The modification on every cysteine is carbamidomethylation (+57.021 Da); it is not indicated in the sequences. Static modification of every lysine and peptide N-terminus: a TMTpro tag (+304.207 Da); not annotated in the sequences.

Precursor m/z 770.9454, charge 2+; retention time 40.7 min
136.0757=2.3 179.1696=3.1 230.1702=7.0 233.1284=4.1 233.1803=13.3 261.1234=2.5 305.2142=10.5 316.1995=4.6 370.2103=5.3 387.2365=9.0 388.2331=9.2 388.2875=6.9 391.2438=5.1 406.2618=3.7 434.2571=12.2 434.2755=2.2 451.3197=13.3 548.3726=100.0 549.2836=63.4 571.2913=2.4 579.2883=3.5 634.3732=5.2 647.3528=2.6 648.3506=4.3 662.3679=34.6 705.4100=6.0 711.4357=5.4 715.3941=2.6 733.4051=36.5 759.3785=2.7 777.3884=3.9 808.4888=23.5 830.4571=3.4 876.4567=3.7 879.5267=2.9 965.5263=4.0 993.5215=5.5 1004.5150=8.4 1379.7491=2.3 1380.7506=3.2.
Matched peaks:
y1 +K: 451.32
y2 +P: 548.37
y3 +Y: 711.44
y4 +P: 808.49
y5 +A: 879.53
b1 +E: 434.26
b2 +D: 549.28
b3 +L: 662.37
b4 +A: 733.41
b5 +P: 830.46
b6 +Y: 993.52
b4-H2O: 715.39
a1: 406.26
a3: 634.37
a4: 705.41
a6: 965.53
int PY-CO: 233.13
int PY: 261.12
Y immonium: 136.08
whole tag: 305.21
Interpretation: EDLAPYPK
How sure: firm
Modified residues: only the fixed ones
Formula: C59[13C]14H115N11[15N]4O20
Precursor mass error: -2.0 ppm
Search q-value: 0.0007
From protein: Polyglutamine-binding protein 1 (Pqbp1, A6KP65)
Location: 180-187
Species: Rattus norvegicus
Residues the ladder does not order: none

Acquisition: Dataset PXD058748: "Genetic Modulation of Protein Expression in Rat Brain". Source species: Rattus norvegicus. Sample details: material: whole brain. Digestion: trypsin. Instrument and fragmentation method: Orbitrap Fusion, HCD.